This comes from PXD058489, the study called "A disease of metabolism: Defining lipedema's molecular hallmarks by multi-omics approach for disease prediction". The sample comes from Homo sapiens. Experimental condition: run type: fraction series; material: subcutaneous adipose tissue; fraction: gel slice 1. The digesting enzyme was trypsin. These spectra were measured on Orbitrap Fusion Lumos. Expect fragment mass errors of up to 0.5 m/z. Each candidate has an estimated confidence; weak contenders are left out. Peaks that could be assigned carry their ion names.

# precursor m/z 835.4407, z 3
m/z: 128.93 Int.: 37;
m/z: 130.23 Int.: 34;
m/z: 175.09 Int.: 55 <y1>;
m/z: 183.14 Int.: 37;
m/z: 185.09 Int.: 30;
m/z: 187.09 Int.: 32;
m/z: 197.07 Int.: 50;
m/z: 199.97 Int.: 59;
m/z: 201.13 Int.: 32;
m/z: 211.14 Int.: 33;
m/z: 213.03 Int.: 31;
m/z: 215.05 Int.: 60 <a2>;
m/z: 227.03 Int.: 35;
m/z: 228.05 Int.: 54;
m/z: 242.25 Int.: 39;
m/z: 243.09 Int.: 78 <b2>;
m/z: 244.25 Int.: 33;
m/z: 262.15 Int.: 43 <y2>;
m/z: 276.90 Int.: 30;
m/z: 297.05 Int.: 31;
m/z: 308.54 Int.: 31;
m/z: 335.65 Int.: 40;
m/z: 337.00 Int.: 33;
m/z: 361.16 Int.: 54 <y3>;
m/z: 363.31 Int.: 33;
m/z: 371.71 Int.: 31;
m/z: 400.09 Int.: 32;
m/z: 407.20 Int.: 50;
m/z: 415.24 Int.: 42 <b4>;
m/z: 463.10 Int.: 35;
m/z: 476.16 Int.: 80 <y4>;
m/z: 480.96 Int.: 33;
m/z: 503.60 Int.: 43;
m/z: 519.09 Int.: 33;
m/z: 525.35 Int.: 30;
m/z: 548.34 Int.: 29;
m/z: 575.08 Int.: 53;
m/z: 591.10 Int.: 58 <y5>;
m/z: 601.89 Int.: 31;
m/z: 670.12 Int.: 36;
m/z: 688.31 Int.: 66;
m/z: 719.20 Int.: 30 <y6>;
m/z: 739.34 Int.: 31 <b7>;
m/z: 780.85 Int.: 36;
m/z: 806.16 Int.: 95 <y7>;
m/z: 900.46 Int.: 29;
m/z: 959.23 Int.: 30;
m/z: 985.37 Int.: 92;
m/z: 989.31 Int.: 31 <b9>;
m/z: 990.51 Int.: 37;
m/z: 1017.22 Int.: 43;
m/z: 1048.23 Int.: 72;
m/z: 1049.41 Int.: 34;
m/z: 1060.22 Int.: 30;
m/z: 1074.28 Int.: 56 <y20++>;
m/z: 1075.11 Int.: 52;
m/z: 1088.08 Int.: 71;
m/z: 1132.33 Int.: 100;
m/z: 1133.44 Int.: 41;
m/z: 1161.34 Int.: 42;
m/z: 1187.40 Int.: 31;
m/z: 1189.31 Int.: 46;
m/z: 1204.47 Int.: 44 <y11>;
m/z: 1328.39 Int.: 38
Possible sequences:
- IEDGVPQHLVLVLGGK[Carbamyl]SQDDVSR | good
Calculated mass: 2503.3031 Da
Intensity explained: 27%
Backbone bonds with an ion: 13 of 22
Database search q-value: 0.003
Protein: Collagen alpha-3(VI) chain (COL6A3, P12111)
Position in protein: 1536-1558
Taxon: Homo sapiens
Observed mass: 2503.300 Da